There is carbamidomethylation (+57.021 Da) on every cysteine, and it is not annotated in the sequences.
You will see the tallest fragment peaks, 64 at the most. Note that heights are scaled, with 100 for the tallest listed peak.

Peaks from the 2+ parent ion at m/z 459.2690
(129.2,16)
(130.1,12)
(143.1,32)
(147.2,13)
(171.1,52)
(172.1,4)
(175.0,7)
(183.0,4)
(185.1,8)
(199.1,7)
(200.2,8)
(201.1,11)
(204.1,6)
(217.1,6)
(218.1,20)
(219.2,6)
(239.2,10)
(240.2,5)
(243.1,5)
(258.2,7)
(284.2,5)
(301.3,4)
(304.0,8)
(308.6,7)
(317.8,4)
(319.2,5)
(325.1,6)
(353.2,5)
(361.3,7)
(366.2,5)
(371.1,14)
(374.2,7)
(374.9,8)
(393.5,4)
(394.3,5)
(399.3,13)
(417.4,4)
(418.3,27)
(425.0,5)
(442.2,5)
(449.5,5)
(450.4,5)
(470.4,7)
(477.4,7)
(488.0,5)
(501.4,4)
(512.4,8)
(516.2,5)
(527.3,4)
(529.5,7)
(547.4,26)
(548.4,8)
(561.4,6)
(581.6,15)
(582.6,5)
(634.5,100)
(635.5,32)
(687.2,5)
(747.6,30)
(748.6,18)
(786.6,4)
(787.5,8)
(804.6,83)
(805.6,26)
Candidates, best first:
  LGLSESLAK | very strong, 99%
Formula: C40H72N10O14 | Error: +0.5 ppm | Bonds covered: 7 of 8 | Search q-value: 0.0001 | Organism: Methylorubrum extorquens
Ions assigned:
- y1, 147.2
- y2, 218.1
- y4, 418.3
- y5, 547.4
- y6, 634.5
- y7, 747.6
- y8, 804.6
- b2, 171.1
- b3, 284.2
- b4, 371.1
- y1-H2O, 129.2
- y2-H2O, 200.2
- y8-NH3, 787.5
- b4-H2O, 353.2
- a2, 143.1
- y5 iso1, 548.4
- y6 iso1, 635.5
- y7 iso1, 748.6
- y8 iso1, 805.6

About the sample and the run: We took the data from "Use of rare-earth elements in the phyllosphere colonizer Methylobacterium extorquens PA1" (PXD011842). The sample was obtained from Methylorubrum extorquens PA1. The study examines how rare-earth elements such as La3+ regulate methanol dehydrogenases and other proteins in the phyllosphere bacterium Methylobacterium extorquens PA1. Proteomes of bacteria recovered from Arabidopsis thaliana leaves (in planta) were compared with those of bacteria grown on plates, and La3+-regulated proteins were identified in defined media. The proteins underwent trypsin digestion. Mass spectrometer: Orbitrap Fusion. Fragmentation method: HCD. Expect fragment mass errors of up to 0.5 m/z.